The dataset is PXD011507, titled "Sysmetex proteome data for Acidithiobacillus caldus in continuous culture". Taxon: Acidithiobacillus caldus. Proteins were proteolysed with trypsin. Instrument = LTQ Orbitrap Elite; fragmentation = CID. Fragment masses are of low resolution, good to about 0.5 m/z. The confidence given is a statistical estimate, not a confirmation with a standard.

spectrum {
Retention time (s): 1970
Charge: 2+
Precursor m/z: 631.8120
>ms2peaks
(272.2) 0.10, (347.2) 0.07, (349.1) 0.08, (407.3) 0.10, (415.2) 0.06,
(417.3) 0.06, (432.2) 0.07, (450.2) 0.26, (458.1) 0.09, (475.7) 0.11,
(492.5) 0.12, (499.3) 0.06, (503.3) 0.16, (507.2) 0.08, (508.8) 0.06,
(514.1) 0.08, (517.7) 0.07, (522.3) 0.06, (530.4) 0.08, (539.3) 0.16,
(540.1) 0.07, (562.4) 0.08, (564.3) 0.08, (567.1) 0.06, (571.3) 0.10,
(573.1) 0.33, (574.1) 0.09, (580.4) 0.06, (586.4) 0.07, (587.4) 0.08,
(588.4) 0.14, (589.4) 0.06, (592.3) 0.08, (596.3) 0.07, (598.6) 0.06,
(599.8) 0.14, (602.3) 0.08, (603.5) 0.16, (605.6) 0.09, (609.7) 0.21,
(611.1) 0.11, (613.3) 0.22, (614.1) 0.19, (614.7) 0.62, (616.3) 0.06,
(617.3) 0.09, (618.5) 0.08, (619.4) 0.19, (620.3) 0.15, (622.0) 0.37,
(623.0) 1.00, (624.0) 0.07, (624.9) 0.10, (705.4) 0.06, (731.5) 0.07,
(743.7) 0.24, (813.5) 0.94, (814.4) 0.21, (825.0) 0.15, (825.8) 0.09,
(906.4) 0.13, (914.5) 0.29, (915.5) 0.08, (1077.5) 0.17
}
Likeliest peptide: GQYTPQLQDGR
Estimated confidence: near certain, 99%
Lower-ranked matches: nothing close
Modifications: none | Chemical formula: C53H83N17O19 | Calculated mass: 1261.6051 Da | Mass error: +3.4 ppm | Share of listed intensity explained: 40% | Bond coverage: 6 of 10 | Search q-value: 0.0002 | Protein match: Porin (BAE27_04575, A0A1E7YPG6) | Location: 127-137 | Protein's organism: Acidithiobacillus caldus | Neutral mass: 1261.609 Da | Residues the ladder does not order: P5-Q6, L7-Q8, D9-R11
What each peak is: y3+ (347.2), b3+ (349.1), y7++ (407.3), b4-H2O+ (432.2), b4+ (450.2), y9++ (539.3), y5-NH3+ (571.3), y5+ (588.4), y5+ 13C (589.4), y10++ (603.5), precursor-H2O++ (623.0), y7+ (813.5), y7+ 13C (814.4), y8+ (914.5), y8+ 13C (915.5), y9+ (1077.5)